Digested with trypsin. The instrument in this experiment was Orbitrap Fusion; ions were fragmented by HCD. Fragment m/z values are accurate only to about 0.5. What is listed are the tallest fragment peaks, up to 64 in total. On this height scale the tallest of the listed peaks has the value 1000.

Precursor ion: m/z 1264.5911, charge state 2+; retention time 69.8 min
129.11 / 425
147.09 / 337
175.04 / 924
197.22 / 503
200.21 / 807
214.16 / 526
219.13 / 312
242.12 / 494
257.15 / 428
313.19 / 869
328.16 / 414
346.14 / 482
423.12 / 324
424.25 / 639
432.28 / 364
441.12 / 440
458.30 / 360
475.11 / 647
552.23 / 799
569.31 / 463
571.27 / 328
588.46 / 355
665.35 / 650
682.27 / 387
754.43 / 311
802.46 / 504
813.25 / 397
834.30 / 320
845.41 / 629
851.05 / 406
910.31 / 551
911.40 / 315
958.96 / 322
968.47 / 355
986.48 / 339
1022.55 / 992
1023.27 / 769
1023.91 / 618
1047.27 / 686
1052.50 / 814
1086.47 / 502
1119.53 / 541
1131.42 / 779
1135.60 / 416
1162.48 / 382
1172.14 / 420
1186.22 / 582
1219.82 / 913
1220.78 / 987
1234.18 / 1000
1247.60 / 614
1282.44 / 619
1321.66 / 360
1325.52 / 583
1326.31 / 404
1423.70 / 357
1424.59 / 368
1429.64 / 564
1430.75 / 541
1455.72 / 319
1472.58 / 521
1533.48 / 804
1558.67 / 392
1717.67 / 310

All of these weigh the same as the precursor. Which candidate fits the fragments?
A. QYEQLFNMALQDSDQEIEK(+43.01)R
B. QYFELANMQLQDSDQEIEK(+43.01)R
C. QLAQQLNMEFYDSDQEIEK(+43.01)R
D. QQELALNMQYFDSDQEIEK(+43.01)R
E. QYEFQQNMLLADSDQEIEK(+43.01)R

Option C. Matched b and y ions per candidate: 7 for A, 7 for B, 14 for C, 10 for D and 7 for E.

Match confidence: 90%
Peak identities: 175.04 y1, 214.16 a2, 242.12 b2, 313.19 b3, 328.16 y2-18, 346.14 y2, 423.12 b4-18, 441.12 b4, 475.11 y3, 552.23 b5-17, 569.31 b5, 682.27 b6, 845.41 y6, 1162.48 y9, 1325.52 y10, 1472.58 y11